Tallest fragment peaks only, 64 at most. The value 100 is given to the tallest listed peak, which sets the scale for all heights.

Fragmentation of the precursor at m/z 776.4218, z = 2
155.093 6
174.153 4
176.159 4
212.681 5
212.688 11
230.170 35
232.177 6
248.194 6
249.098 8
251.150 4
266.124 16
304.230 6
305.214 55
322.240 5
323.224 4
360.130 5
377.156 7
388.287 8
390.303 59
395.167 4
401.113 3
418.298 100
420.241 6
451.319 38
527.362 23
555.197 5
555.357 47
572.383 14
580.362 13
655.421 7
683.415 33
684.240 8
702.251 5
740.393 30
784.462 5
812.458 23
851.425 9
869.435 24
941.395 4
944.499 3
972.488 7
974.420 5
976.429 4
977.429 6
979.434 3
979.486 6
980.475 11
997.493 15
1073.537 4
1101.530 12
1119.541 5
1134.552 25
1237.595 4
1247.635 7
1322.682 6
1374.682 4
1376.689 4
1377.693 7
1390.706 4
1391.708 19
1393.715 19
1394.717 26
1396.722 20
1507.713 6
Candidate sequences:
1) (tmtpro)-LHQEC(cam)EK(tmtpro) | 0.90
PTMs: a TMTpro tag on the N-terminus, carbamidomethylation on C5 and a TMTpro tag on K7
Chemical formula: C54[13C]14H112N14[15N]4O20S
Error: -5.3 ppm
Protein's organism: Rattus norvegicus
Interpreted peaks: y1 at 451.319, y2 at 580.362, y3 at 740.393, y4 at 869.435, y5 at 997.493, y6 at 1134.552, b1 at 418.298, b2 at 555.357, b3 at 683.415, b4 at 812.458, b5 at 972.488, b6 at 1101.530, y4-18 at 851.425, y5-18 at 979.486, y5-17 at 980.475, a1 at 390.303, a2 at 527.362, a3 at 655.421, a4 at 784.462, a5 at 944.499, a6 at 1073.537, int HQ at 266.124, int HQE-18 at 377.156, int HQE at 395.167, int HQEC(cam) at 555.197, intact tag at 305.214

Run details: The biological source of the sample is Rattus norvegicus. Recorded for this sample: material: whole brain. Proteolytic enzyme: trypsin. MS/MS on Orbitrap Fusion, fragmentation by HCD.